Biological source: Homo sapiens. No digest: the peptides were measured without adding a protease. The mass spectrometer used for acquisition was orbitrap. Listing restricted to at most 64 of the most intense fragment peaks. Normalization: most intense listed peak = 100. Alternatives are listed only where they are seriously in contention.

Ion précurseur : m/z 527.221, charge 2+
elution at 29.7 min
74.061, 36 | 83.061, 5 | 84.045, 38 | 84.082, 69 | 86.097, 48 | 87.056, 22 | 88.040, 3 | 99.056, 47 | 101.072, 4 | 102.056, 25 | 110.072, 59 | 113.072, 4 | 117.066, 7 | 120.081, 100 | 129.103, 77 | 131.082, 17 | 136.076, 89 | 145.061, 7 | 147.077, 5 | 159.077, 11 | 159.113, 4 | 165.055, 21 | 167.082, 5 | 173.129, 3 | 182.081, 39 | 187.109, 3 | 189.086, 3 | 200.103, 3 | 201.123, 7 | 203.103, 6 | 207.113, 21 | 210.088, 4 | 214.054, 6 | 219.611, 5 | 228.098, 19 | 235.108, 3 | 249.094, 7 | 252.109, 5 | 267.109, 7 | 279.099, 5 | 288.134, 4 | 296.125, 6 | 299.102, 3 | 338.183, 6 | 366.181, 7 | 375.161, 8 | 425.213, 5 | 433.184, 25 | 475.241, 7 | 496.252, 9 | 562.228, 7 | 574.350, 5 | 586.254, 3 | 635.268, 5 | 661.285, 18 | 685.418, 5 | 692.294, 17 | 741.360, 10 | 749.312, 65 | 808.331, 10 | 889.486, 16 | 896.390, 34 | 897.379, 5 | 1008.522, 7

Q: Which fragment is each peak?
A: y1 +Y at 182.081, y2 +N at 296.125, y3 +H at 433.184, y4 +E at 562.228, y6 +M[Oxidation]V at 808.331, b2 +GS at 145.061, y2-NH3 at 279.099, b3-H2O at 228.098, a2 at 117.066, internal-VEH at 366.181, immonium T at 74.061, immonium E-H2O at 84.045, immonium N at 87.056, immonium E at 102.056, immonium H at 110.072, immonium Y at 136.076

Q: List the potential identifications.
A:
1) GSTM[Oxidation]VEHNY - near certain

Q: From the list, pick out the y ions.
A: y1, y2, y3, y4 and y6.

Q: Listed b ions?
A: b2.

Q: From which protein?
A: Discoidin, CUB and LCCL domain-containing protein 2 (DCBLD2, Q96PD2), residues 368 to 376.

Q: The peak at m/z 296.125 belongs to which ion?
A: The ion y2 accounts for m/z 296.125: the last 2 residues (NY), charge 1+.